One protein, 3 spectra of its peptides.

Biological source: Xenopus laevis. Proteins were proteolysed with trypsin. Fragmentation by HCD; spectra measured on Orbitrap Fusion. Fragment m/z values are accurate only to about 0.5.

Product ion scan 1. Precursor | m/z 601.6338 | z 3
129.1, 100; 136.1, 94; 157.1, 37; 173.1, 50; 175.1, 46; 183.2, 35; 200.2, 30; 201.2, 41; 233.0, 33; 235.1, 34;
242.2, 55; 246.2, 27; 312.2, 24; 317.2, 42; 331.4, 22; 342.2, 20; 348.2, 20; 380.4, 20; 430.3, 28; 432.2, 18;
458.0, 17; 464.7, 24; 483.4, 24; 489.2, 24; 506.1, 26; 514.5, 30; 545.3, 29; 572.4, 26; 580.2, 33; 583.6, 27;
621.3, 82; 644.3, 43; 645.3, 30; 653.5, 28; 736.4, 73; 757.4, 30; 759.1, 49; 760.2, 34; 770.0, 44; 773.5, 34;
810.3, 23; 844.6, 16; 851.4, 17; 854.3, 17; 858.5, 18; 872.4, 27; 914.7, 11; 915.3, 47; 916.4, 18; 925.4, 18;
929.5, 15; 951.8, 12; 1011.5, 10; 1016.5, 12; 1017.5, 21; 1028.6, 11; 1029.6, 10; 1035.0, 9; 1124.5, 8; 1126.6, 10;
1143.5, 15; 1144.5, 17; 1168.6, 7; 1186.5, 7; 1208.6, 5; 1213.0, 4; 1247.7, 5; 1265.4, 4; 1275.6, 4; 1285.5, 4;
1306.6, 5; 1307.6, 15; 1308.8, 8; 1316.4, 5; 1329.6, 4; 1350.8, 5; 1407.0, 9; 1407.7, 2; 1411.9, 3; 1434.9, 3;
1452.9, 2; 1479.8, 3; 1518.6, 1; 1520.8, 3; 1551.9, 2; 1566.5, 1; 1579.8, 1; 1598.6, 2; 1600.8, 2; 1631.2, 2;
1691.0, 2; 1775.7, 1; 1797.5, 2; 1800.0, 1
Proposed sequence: GVIQVYDLGVDGHGMSR
Confidence: confident, 99%
Matched peaks:
129.1	a_2
136.1	imm Y
157.1	b_2
175.1	y_1
242.2	a_3
380.4	y_7++
432.2	y_4-H2O
458.0	y_9++
464.7	b_9-H2O++ or b_9-NH3++
514.5	y_10++
572.4	y_11++
580.2	b_11++
644.3	y_6
757.4	b_7-H2O
858.5	y_8
915.3	y_9
916.4	y_9 isotope
1028.6	y_10
1143.5	y_11
1306.6	y_12

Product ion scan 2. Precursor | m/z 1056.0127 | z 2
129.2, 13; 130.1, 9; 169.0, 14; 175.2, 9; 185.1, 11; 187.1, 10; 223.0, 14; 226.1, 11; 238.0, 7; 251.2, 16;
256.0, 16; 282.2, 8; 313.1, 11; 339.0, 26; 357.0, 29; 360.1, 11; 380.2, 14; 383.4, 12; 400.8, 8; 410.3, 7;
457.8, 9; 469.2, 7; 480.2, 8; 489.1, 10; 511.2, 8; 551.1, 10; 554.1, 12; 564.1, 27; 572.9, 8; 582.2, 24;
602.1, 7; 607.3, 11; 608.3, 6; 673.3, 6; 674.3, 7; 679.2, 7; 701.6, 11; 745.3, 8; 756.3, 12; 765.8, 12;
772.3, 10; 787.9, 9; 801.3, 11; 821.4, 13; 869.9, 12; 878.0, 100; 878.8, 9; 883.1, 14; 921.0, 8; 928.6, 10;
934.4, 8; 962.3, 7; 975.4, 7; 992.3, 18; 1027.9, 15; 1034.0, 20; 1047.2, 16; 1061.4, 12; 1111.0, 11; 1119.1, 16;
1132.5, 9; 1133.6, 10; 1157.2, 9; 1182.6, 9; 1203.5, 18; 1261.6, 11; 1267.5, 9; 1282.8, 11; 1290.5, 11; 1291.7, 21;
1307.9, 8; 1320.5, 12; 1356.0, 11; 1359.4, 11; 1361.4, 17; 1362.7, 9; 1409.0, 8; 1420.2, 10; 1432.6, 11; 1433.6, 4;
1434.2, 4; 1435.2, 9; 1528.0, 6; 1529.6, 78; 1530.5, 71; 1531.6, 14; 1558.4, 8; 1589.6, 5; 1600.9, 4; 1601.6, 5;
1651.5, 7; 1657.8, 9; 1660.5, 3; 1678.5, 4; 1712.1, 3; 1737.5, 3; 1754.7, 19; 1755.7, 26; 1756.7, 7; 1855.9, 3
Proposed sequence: PSATPGAPAASAAMQEALEGAGR
Confidence: confident, 99%
Matched peaks:
185.1	b_2
238.0	b_3-H2O
256.0	b_3
339.0	b_4-H2O
357.0	b_4
360.1	y_4
489.1	y_5
511.2	b_6
564.1	b_7-H2O
582.2	b_7
673.3	y_7
679.2	b_8
821.4	b_10
878.0	y_19++
928.6	y_20++
962.3	b_12-NH3
1061.4	y_10
1132.5	y_11
1203.5	y_12
1290.5	y_13
1361.4	y_14
1432.6	y_15
1433.6	y_15 isotope
1529.6	y_16
1530.5	y_16 isotope
1657.8	y_18
1754.7	y_19
1855.9	y_20

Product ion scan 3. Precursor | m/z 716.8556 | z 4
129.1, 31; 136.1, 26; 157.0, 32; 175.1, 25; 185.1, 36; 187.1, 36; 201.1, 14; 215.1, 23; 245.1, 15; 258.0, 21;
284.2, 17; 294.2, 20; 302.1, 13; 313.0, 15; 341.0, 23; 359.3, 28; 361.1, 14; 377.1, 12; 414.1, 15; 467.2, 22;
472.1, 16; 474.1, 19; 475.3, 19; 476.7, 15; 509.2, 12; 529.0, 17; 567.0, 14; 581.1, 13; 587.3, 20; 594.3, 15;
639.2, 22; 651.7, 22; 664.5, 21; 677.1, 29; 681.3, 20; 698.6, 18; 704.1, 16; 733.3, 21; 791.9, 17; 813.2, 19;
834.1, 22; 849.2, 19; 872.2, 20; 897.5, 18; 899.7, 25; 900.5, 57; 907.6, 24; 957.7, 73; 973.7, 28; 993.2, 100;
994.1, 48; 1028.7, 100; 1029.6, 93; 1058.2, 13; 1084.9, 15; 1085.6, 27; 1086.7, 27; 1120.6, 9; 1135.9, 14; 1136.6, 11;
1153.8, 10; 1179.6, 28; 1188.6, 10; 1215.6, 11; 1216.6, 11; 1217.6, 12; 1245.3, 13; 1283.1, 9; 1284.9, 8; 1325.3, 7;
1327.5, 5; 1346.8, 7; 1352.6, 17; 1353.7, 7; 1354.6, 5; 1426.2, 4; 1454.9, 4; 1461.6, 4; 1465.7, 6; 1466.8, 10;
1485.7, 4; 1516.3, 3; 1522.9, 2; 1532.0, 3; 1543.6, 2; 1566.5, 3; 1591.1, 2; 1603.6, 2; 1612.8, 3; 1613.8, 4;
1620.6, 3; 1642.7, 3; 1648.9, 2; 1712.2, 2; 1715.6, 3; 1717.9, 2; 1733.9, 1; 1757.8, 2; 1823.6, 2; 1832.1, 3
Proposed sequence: SSTTMSTLAADGEFLHELEEKLEVAR
Confidence: confident, 99%
Matched peaks:
157.0	b_2-H2O or y_1-H2O
175.1	y_1 or b_2
258.0	b_3-H2O
294.2	y_5++
359.3	b_4-H2O
377.1	b_4
474.1	y_4
587.3	y_5
677.1	y_11++
897.5	y_24+++ or b_25+++
957.7	y_16++
973.7	y_8
993.2	y_17++
1028.7	y_18++
1085.6	y_19++
1086.7	y_9
1135.9	y_20++
1179.6	y_21++
1215.6	y_10
1352.6	y_11
1353.7	y_11 isotope
1465.7	y_12
1612.8	y_13
1613.8	y_13 isotope

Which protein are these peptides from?
Nuclear pore complex protein Nup155 (nup155.L, Q7ZWL0).

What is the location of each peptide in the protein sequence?
PSATPGAPAASAAMQEALEGAGR (2-24), GVIQVYDLGVDGHGMSR (292-308), SSTTMSTLAADGEFLHELEEKLEVAR (1124-1149).

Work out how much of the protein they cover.
A total of 66 of 1388 residues (5%).